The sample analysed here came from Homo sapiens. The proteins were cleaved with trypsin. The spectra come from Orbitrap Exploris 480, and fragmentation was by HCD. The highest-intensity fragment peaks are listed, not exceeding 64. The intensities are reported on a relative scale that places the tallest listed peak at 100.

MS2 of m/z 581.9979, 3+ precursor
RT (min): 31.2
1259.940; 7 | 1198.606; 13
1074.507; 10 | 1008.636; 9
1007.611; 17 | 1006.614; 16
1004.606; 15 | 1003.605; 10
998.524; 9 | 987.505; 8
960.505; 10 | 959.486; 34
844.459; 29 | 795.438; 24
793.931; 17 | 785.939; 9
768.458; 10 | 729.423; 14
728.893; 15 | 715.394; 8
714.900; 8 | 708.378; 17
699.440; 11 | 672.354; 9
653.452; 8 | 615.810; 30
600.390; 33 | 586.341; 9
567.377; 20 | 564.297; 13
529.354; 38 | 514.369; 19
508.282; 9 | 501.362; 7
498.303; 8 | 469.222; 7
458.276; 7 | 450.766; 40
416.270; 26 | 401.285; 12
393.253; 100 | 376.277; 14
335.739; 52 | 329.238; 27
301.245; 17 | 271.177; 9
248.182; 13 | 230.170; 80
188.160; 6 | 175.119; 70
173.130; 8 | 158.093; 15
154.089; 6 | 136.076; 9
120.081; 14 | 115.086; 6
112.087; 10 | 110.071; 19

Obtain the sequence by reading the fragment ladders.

The 3+ precursor ion, m/z 581.9979, has neutral mass 1742.972 Da.

Starting from water plus a proton (19.018), the y series reads from the C-terminus:
y1 175.119: +156.101 = R
y3 401.285: +226.166 = possibly L/I + L/I
y4 514.369: +113.084 = L/I
Subtracting the last y ion from MH+: 1229.61 = residues left unassigned

b series from the N-terminal end, starting value H+ (1.007):
b1 329.238: +328.231 = V with the terminal +229.16
b2 416.270: +87.032 = S
b3 529.354: +113.084 = L/I
b4 600.390: +71.036 = A
b6 844.459: +244.069 = a gap, perhaps D + E, or M(+15.99) + P
b7 959.486: +115.027 = D
b8 1074.507: +115.021 = D

The complement of y 514.369 lies 156.11 from b 1074.507: R

Sequence with mass gaps: (+229.16)-VSLA<244.069>DDRL<226.166>R. L stands for leucine or isoleucine, which have the same mass.

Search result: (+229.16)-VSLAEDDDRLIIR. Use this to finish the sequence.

244.069 = ED (calculated 244.070)
226.166 = II (calculated 226.168)
The peptide's calculated mass is 1742.973 Da.

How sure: near certain
Labelled peaks:
ion	m/z
y1	175.119
y3	401.285
y4	514.369
y5++	335.739
y6++	393.253
y7++	450.766
y8++	508.282
y12++	708.378
b1	329.238
b2	416.270
b3	529.354
b4	600.390
b6	844.459
b7	959.486
b8	1074.507
b9++	615.810
b10++	672.354
b11++	728.893
y1-NH3	158.093
y2-NH3	271.177
y8-NH3	998.524
y10-NH3	1198.606
a1	301.245
a3	501.362
internal DRLI	498.303
R-NH3 immonium	112.087
cleaved tag	230.170